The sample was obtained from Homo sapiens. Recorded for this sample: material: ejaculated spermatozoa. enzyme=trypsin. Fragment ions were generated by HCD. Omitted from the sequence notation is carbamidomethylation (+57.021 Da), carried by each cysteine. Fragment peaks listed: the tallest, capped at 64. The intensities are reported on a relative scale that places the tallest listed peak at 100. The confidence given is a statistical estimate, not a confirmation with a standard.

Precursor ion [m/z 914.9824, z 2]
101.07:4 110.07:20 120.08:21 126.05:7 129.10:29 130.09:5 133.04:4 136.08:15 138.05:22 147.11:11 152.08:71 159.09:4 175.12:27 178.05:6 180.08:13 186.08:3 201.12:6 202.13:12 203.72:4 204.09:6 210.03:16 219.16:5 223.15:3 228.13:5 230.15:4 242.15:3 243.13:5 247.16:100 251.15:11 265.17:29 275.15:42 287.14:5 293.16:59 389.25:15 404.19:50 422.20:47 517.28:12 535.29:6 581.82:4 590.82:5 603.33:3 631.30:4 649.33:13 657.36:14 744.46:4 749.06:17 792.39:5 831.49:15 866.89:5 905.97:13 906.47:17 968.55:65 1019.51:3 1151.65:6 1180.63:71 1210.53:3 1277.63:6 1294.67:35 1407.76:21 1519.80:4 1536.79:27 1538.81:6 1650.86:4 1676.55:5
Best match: (ac)-HLEINPDHSIIETLR
Confidence: confident, 99%
Competing matches: none found
PTMs: acetylation on the N-terminus; Formula: C80H129N23O26; Calculated monoisotopic mass: 1827.9479 Da; Error: +1.3 ppm; Explained intensity: 65%; Backbone bonds with an ion: 10 of 14; Species: Homo sapiens; Measured neutral mass: 1827.950 Da; Stretches of unproven order: P6-D7, I10-E12, T13-L14
Peak identities: Imm-H = 110.07; a1 = 152.08; y1 = 175.12; b1 = 180.08; internal SI = 201.12; internal IN = 228.13; internal LE = 243.13; a2 = 265.17; b2-H2O = 275.15; b2 = 293.16; y3 = 389.25; b3-H2O = 404.19; b3 = 422.20; b4-H2O = 517.28; b4 = 535.29; y10-H2O++ = 581.82; y10++ = 590.82; b5 = 649.33; y6 = 744.46; y7 = 831.49; precursor-H2O++ = 905.97; precursor-NH3++ = 906.47; y8 = 968.55; y10 = 1180.63; y11-NH3 = 1277.63; y11 = 1294.67; y12 = 1407.76; y13 = 1536.79